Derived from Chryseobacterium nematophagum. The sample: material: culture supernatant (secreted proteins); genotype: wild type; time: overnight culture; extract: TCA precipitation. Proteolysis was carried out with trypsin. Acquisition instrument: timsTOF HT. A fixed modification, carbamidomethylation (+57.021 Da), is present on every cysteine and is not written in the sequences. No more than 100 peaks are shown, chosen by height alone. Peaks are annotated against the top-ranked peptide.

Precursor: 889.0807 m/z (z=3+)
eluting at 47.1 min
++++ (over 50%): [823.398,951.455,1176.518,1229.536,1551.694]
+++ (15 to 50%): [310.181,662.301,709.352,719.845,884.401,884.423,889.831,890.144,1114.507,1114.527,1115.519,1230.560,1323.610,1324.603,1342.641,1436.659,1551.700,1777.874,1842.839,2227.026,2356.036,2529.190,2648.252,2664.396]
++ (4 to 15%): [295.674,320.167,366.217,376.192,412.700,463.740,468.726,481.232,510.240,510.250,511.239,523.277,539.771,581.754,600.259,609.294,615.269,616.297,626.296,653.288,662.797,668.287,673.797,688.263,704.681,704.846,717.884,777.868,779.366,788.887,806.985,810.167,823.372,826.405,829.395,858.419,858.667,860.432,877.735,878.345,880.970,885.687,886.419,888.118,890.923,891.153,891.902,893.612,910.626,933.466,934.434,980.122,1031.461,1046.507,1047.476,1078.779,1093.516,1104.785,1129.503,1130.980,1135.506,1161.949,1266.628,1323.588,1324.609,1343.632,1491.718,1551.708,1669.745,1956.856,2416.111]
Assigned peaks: 310.181 is y2 | 523.277 is y4 | 709.352 is y6 | 823.398 is y7 | 951.455 is y8 | 1114.507 is y9 | 1229.536 is y10 | 615.269 is y10 2+ | 1342.641 is y11 | 600.259 is b5 | 884.401 is b8 | 1047.476 is b9 | 1176.518 is b10 | 1323.588 is b11 | 662.301 is b11 2+ | 1436.659 is b12 | 1551.700 is b13 | 1842.839 is b15 | 1956.856 is b16 | 2356.036 is b20 | 934.434 is y8-NH3 | 1324.603 is y11-H2O | 1093.516 is y18-NH3 2+ | 653.288 is b11-H2O 2+ | 662.797 is b11 2+ iso1
Match: SMMIHNGIYEFIDYQNGENVYK (prob. 99%)
Mods: none | Molecular formula: C119H173N29O37S2 | Monoisotopic mass: 2664.1989 Da | Explained intensity: 44% | Bonds covered: 12 of 21 | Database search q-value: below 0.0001 | Precursor neutral mass: 2664.220 Da